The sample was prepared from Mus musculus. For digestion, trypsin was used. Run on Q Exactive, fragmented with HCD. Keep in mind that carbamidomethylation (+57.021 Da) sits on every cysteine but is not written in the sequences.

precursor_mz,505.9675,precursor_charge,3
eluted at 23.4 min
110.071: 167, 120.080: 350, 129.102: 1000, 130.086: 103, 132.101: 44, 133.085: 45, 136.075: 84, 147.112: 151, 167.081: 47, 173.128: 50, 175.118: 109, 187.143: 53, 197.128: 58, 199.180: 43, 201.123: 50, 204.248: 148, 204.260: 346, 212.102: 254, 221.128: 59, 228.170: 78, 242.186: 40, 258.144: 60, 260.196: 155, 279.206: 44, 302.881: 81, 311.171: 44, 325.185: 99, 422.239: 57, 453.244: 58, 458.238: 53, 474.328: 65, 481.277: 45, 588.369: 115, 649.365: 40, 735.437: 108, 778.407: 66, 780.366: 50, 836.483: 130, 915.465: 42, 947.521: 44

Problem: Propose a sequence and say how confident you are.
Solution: VKPNLQTFNTILK, 0.99

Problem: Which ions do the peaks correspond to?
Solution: 120.080 -> imm. F; 129.102 -> y1-H2O+; 130.086 -> y1-NH3+; 147.112 -> y1+; 187.143 -> y3++; 228.170 -> b2+; 242.186 -> y2-H2O+; 260.196 -> y2+; 325.185 -> int(PNL); 422.239 -> b4-NH3+; 453.244 -> int(PNLQ); 474.328 -> y4+; 588.369 -> y5+; 735.437 -> y6+; 836.483 -> y7+; 947.521 -> y8-NH3+